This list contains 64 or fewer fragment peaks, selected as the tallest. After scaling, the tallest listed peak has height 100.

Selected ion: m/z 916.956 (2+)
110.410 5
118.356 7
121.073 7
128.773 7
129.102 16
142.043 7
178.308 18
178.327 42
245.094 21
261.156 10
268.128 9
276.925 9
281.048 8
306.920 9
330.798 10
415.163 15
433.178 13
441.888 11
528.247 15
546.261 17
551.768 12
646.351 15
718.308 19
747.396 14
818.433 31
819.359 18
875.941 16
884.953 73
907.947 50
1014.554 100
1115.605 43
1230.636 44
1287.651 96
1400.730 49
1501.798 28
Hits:
1. M[Oxidation]PSTLGDTPVATNSALNK [99%]
Matched intensity: 80% | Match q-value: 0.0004 | Precursor neutral mass: 1831.897 Da | Order not fixed by the main ion series: M1-P2, P9-V10, N13-L16, N17-K18
Peak annotations: 261.156 -> y2 +NK | 646.351 -> y6 | 747.396 -> y7 +T | 818.433 -> y8 +A | 1014.554 -> y10 +PV | 1115.605 -> y11 +T | 1230.636 -> y12 +D | 1287.651 -> y13 +G | 1400.730 -> y14 +L | 1501.798 -> y15 +T | 245.094 -> b2 +M[Oxidation]P | 433.178 -> b4 +ST | 546.261 -> b5 +L | 718.308 -> b7 +GD | 819.359 -> b8 +T | 129.102 -> y1-H2O | 268.128 -> b3-CH4SO | 415.163 -> b4-H2O | 528.247 -> b5-H2O | 884.953 -> prec-CH4SO^2 | 907.947 -> prec-H2O^2

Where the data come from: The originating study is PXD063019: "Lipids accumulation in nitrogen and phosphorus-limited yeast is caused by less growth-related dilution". Organisms in this study: Yarrowia lipolytica and Rhodotorula toruloides. Experimental condition: strain: IFO0880; material: cells; method: label-free data-dependent acquisition, Orbitrap Fusion Lumos. Peptides were produced with trypsin as the protease. Fragmentation used: HCD.